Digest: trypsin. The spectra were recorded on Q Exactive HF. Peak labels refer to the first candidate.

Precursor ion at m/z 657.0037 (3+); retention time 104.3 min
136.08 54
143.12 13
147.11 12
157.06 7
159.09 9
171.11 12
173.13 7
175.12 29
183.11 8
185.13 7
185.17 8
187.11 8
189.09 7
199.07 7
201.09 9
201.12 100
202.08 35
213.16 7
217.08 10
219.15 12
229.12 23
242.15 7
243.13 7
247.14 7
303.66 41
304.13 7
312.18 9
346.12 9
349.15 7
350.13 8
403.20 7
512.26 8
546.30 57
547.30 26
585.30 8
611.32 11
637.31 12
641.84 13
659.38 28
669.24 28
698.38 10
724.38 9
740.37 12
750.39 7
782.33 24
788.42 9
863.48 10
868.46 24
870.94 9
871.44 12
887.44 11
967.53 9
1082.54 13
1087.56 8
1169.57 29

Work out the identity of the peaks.
ion	m/z
y1	175.12
y2	312.18
y4	512.26
y5	611.32
y6	740.37
y7	868.46
y8	967.53
y9	1082.54
y10	1169.57
y10^2	585.30
y11^2	641.84
y12^2	698.38
y15^2	870.94
b2	229.12
b8	887.44
a2	201.12
int SEE	346.12
y15^2 M+1	871.44

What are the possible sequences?
DLSEELLSDVKEVAEHR
Confidence: 0.99
Close rivals: n/a
Probable second peptide in the scan: SNFVLASSLKEVGKAVQLISTNTSK [z=4] - y1 147.11, b2 202.08, b3 349.15, y6 637.31, y7 750.39, y8 863.48